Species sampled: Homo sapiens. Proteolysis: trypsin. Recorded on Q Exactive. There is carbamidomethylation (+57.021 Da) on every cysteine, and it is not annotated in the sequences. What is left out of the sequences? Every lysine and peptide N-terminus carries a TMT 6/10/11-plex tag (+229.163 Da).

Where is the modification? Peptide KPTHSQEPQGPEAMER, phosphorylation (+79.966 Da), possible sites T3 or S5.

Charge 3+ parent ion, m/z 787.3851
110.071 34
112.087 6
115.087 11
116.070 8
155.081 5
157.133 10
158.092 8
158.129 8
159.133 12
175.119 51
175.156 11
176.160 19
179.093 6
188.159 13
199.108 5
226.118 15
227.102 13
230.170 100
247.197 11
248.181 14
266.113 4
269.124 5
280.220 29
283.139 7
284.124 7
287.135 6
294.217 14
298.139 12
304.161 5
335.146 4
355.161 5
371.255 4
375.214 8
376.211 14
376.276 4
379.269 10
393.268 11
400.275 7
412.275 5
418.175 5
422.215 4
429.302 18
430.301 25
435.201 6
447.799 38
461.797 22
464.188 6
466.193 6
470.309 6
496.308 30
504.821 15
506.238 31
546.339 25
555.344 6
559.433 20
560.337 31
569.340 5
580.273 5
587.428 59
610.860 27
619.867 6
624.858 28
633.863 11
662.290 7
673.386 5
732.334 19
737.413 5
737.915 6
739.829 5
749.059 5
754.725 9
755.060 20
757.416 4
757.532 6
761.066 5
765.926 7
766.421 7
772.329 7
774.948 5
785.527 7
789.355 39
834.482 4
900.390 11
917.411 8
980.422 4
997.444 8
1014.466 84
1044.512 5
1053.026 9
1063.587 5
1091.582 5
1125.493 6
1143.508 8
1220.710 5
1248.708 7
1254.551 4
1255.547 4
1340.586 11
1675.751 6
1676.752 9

Take b3^2 at 393.268, b4^2 at 461.797 and b3 at 785.527: this evidence fits S5 and not T3. The modification resides on S5; written in full, KPTHS[Phospho]QEPQGPEAMER.

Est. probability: 0.99
Fragment ions: 110.071 imm. H, 112.087 imm. R-17, 155.081 GP internal, 158.092 y1-17, 175.119 y1, 199.108 PT internal, 226.118 PQ internal, 227.102 EP internal, 230.170 whole tag, 266.113 GPE-18 internal, 283.139 PQG internal, 284.124 GPE internal, 287.135 y2-17, 294.217 b1^2, 298.139 PEA internal, 304.161 y2, 355.161 QEP internal, 393.268 b3^2, 418.175 y3-17, 435.201 y3, 461.797 b4^2, 496.308 b5-98^2, 506.238 y4, 559.433 a1, 560.337 b6-98^2, 580.273 PQGPEA internal, 587.428 b1, 624.858 b7-98^2, 673.386 b8-98^2, 732.334 y6, 737.413 b9-98^2, 737.915 b9-98^2+i, 754.725 precursor-98^3, 755.060 precursor-98^3+i, 757.532 a3, 765.926 b10-98^2, 766.421 b10-98^2+i, 772.329 y7-17, 785.527 b3, 789.355 y7, 900.390 y8-17, 917.411 y8, 997.444 y9-17, 1014.466 y9, 1125.493 y10-18, 1143.508 y10, 1248.708 b7-98, 1254.551 y11-17, 1255.547 y11-17+i, 1340.586 y12-98, 1675.751 y15-98, 1676.752 y15-98+i